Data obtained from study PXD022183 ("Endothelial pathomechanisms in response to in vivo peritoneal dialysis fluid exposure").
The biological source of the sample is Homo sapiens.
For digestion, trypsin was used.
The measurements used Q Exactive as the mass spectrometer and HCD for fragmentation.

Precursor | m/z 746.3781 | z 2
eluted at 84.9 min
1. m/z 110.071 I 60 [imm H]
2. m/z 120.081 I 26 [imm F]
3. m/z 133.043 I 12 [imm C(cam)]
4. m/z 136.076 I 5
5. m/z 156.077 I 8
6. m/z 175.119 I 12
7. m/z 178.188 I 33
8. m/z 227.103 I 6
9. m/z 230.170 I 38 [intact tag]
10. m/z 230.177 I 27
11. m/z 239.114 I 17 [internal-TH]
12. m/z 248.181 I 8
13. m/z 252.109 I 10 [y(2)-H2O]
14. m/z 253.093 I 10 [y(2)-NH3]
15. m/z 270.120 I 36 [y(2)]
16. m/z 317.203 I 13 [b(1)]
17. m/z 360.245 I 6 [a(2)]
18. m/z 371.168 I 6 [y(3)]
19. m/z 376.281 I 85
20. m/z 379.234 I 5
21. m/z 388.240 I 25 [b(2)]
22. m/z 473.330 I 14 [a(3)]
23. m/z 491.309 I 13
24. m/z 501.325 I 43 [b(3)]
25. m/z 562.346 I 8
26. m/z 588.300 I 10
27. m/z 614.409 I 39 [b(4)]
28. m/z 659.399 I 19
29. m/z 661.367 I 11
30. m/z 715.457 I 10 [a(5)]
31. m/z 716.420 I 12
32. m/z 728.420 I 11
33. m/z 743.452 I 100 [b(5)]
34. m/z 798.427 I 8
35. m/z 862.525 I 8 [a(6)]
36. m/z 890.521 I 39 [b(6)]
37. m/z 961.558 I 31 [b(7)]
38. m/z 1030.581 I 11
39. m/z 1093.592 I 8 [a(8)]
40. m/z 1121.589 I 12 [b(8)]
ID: [TMT6plex]-SALLEFAC[Carbamidomethyl]THN
Probability correct: 99%
Formula: C62[13C]4H103N16[15N]O20S; Monoisotopic mass: 1490.7391 Da; Precursor mass error: +1.7 ppm; Bonds covered: 9 of 10; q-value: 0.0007; Source protein: Leucyl-cystinyl aminopeptidase (LNPEP, Q9UIQ6); Observed mass: 1490.742 Da; Stretches of unproven order: H10-N11